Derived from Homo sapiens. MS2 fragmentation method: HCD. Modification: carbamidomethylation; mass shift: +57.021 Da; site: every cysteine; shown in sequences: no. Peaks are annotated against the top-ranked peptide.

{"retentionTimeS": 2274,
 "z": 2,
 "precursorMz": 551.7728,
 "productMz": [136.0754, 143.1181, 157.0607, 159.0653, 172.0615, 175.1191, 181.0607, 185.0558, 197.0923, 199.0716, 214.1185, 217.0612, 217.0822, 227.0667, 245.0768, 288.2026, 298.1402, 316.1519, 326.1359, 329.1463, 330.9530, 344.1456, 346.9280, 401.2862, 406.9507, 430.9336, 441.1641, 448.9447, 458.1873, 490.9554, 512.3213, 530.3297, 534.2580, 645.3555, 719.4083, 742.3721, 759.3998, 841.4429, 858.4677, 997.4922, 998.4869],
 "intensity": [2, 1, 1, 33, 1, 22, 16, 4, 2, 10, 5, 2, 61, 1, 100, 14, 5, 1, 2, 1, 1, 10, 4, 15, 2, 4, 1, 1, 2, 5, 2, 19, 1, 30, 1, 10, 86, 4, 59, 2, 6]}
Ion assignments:
ion	m/z
y1 +R	175.1191
y2 +I	288.2026
y3 +L	401.2862
y4 +E	530.3297
y5 +D	645.3555
y6 +N	759.3998
y7 +V	858.4677
b2 +DE	245.0768
b3 +V	344.1456
b4 +N	458.1873
y4-H2O	512.3213
y6-NH3	742.3721
y7-NH3	841.4429
b2-H2O	227.0667
b3-H2O	326.1359
b4-NH3	441.1641
a2	217.0822
a3	316.1519
VN internal	214.1185
VND internal	329.1463
Leading candidate: DEVNDELIR
Probability: 99%
Other contenders: none
Formula: C45H75N13O19
Calculated monoisotopic mass: 1101.5302 Da
Error: +0.8 ppm
Bonds covered: 7 of 8
From protein: Epidermal growth factor receptor kinase substrate 8-like protein 2 (EPS8L2, Q9H6S3)
Protein positions: 591-599
Protein's organism: Homo sapiens
Observed mass: 1101.531 Da